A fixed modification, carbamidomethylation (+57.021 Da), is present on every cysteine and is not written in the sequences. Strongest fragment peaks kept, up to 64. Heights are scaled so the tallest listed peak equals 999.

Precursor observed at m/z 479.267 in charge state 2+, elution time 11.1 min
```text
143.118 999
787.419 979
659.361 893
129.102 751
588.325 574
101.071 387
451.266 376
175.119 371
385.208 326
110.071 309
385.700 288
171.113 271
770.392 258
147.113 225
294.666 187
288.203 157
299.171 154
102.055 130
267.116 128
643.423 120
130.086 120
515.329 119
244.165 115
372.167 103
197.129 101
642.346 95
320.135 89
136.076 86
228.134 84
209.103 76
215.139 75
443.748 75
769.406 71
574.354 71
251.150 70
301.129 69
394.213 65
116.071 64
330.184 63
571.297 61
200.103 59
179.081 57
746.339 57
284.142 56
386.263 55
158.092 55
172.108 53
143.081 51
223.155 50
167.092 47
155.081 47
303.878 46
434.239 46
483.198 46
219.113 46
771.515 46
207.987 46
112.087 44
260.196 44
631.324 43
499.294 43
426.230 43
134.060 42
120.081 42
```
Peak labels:
Imm-Q: 101.071
Imm-H: 110.071
Imm-R-NH3: 112.087
Imm-Y: 136.076
a2: 143.118
y1-NH3: 158.092
b2: 171.113
int(QA-CO): 172.108
y1: 175.119
int(QA): 200.103
int(AH): 209.103
int(VQ): 228.134
y2: 288.203
y4 2+: 294.666
b3: 299.171
int(HY): 301.129
y5 2+: 330.184
int(AHY): 372.167
y6-NH3 2+: 385.700
y6 2+: 394.213
y3-NH3: 434.239
y7 2+: 443.748
y3: 451.266
y4-NH3: 571.297
y4: 588.325
y5: 659.361
y6-NH3: 770.392
y6: 787.419
Interpretation: AVQAHYLR (99%)
Explained intensity: 67%
Cleavages seen: 7 of 7
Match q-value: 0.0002
Measured neutral mass: 956.519 Da

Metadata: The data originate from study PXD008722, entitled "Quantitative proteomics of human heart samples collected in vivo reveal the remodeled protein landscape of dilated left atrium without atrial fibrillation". The sample analysed here came from Homo sapiens. The sample: material: right atrium biopsy; clinical group: mitral valve regurgitation; fraction: 10. The protease here was trypsin. Fragmentation: HCD; instrument: Q Exactive.